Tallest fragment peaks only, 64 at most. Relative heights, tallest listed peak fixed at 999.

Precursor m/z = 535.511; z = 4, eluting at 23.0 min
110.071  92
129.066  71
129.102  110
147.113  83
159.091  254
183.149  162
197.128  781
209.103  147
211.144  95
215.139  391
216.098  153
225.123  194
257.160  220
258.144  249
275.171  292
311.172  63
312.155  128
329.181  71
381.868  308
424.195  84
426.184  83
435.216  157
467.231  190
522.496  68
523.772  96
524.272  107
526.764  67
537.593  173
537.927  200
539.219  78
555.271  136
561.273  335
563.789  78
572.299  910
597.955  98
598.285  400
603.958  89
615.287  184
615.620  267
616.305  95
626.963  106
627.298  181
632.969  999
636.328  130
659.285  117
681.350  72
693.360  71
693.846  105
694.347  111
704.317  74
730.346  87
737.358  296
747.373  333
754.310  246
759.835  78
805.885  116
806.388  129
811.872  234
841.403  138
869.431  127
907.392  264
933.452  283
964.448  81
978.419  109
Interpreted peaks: 147.113 -> y1 +K, 275.171 -> y2 +Q, 747.373 -> y6, 933.452 -> y7 +W, 467.231 -> y7²⁺, 523.772 -> y8²⁺ +L, 572.299 -> y9²⁺ +P, 381.868 -> y9³⁺, 636.328 -> y11²⁺ +GA, 693.846 -> y12²⁺ +D, 737.358 -> y13²⁺ +S, 805.885 -> y14²⁺ +H, 537.593 -> y14³⁺, 841.403 -> y15²⁺ +A, 561.273 -> y15³⁺, 603.958 -> y16³⁺ +Q, 632.969 -> y17³⁺ +S, 129.102 -> y1-H2O, 257.160 -> y2-H2O, 258.144 -> y2-NH3, 616.305 -> y5-NH3, 730.346 -> y6-NH3, 563.789 -> y9-NH3²⁺, 225.123 -> b2-H2O, 312.155 -> b3-H2O, 426.184 -> b8-NH3²⁺, 907.392 -> b9-H2O, 978.419 -> b10-H2O, 215.139 -> a2, 129.066 -> int. GA, 183.149 -> int. PL-CO, 209.103 -> int. AH, 211.144 -> int. PL, 216.098 -> int. SQ, 311.172 -> int. LSQ-H2O, 329.181 -> int. LSQ, 424.195 -> int. SQAH, 110.071 -> immonium H, 159.091 -> immonium W, 524.272 -> y8²⁺ 13C, 537.927 -> y14³⁺ 13C, 694.347 -> y12²⁺ 13C, 806.388 -> y14²⁺ 13C
Call: ELSQAHSDGAPLWNSRDQK - 0.99
Elemental formula: C90H139N29O32 | Explained intensity: 70% | Cleavages seen: 13 of 18 | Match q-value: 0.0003

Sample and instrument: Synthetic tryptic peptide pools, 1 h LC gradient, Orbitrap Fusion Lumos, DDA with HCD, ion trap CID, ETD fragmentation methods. The peptide ions were fragmented by HCD. The sample consists of synthetic peptides.